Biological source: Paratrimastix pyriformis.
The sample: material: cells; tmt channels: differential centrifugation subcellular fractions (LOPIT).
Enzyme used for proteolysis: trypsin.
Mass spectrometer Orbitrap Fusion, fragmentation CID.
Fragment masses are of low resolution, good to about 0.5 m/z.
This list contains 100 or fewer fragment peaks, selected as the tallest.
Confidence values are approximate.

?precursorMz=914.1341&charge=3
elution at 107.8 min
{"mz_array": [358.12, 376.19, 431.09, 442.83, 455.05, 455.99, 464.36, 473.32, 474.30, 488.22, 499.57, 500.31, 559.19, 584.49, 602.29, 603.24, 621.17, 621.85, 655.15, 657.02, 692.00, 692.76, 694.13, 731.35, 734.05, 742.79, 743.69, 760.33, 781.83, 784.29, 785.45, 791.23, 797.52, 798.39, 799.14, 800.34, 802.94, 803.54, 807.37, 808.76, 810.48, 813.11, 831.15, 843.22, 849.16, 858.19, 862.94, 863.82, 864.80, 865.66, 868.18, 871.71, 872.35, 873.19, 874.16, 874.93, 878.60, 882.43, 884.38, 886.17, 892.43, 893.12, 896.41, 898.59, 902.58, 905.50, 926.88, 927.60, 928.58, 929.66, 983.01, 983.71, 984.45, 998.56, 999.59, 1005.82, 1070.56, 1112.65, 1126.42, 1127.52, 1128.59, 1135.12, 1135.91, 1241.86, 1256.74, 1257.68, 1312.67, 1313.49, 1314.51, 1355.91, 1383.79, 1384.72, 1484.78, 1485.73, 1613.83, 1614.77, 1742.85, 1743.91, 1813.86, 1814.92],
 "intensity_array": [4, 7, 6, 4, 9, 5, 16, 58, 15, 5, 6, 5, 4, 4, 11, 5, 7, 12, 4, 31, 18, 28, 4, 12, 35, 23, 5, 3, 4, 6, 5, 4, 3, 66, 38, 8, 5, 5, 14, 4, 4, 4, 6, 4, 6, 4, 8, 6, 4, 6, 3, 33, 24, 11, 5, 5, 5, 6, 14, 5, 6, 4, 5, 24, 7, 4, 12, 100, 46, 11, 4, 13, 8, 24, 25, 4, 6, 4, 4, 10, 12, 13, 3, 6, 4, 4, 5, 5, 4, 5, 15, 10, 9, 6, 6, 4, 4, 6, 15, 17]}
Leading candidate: (+229.16)-EEAPEVVEEAATEEAPVEEPK(+229.16)
Probability: 99%
Chemical formula: C113[13C]8H192N24[15N]2O45
Error: +2.2 ppm
Share of listed intensity explained: 61%
Species: Paratrimastix pyriformis
Measured neutral mass: 2739.380 Da
Cleavage: one end was not made by the enzyme
Residues whose order the peaks leave open: E1-E2, P4-V6, E9-A10, P16-V17
Ions assigned: [(376.19, "y1"), (464.36, "y6++"), (473.32, "y2"), (474.30, "y2 M+1"), (488.22, "b2"), (559.19, "b3"), (602.29, "y3"), (603.24, "y3 M+1"), (657.02, "b10++"), (692.76, "b11++"), (731.35, "y4"), (734.05, "b12-H2O++"), (742.79, "b12++"), (798.39, "b13-H2O++"), (807.37, "b13++"), (871.71, "b14++"), (884.38, "b6"), (898.59, "b15-H2O++"), (927.60, "y6"), (928.58, "y6 M+1"), (983.71, "b7"), (998.56, "y7"), (1112.65, "b8"), (1127.52, "y8"), (1256.74, "y9"), (1312.67, "b10"), (1313.49, "b10 M+1"), (1383.79, "b11"), (1384.72, "b11 M+1"), (1484.78, "b12"), (1485.73, "b12 M+1"), (1613.83, "b13"), (1614.77, "b13 M+1"), (1742.85, "b14"), (1813.86, "b15"), (1814.92, "b15 M+1")]